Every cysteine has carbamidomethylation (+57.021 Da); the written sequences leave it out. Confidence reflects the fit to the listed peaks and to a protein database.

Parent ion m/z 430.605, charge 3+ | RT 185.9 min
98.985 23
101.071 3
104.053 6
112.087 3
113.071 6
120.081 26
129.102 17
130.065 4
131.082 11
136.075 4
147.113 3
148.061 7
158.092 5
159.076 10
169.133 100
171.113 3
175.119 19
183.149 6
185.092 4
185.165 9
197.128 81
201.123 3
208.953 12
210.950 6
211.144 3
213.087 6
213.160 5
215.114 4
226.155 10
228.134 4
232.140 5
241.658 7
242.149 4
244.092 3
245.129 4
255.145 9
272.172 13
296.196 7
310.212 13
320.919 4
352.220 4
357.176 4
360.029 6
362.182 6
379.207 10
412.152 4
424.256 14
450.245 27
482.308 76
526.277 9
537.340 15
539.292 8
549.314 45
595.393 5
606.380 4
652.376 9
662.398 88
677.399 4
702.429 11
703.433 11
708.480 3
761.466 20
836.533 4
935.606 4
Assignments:
175.119  y1
272.172  y2
482.308  y4
241.658  y4^2
595.393  y5
708.480  y6
836.533  y7
935.606  y8
159.076  b2
158.092  y1-17
255.145  y2-17
677.399  b7-18
131.082  a2
228.134  a3
296.196  internal PVV
424.256  internal PVVQ
537.340  internal PVVQL
101.071  imm Q
112.087  imm R-17
Call: GTPVVQLLPIPR
Posterior probability: 0.99
Mods: none; Theoretical neutral mass: 1288.7867 Da; Bonds covered: 8 of 11; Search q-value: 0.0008

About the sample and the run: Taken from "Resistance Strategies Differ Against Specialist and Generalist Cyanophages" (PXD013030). Sample details: organism: Synechococcus; treatment: cyanophage infection. The digest was prepared with trypsin. Instrument: Q Exactive (fragmentation by HCD).